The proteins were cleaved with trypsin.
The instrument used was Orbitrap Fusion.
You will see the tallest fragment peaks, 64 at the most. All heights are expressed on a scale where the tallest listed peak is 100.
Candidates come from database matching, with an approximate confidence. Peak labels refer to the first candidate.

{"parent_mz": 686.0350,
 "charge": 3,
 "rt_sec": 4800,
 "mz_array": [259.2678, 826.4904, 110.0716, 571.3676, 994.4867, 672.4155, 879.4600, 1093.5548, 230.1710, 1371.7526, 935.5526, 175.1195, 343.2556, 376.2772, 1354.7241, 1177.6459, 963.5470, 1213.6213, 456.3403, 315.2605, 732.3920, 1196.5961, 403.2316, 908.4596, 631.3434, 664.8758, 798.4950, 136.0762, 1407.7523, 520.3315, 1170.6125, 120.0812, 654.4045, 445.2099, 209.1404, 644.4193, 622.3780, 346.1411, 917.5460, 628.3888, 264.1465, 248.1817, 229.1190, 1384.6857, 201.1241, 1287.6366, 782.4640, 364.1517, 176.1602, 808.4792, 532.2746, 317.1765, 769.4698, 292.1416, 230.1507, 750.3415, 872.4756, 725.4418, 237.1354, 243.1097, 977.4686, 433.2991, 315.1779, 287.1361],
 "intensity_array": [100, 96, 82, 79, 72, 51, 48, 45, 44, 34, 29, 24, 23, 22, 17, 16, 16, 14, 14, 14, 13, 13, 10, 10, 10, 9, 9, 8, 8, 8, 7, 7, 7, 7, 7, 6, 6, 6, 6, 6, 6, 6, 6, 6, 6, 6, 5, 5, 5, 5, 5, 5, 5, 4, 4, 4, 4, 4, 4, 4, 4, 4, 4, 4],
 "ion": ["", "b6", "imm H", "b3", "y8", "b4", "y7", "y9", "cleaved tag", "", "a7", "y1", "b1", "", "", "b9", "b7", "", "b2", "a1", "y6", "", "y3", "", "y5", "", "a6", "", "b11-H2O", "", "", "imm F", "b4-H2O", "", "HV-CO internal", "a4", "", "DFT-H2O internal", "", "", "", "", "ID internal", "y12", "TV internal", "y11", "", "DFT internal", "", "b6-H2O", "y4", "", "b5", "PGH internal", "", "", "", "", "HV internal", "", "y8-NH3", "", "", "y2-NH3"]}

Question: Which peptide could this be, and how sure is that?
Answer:
- [TMT6plex]-IIDTPGHVDFTVEVER - 0.99

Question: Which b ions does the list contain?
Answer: b1, b2, b3, b4, b5, b6, b7 and b9.

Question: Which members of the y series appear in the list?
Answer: y1, y3, y4, y5, y6, y7, y8, y9, y11 and y12.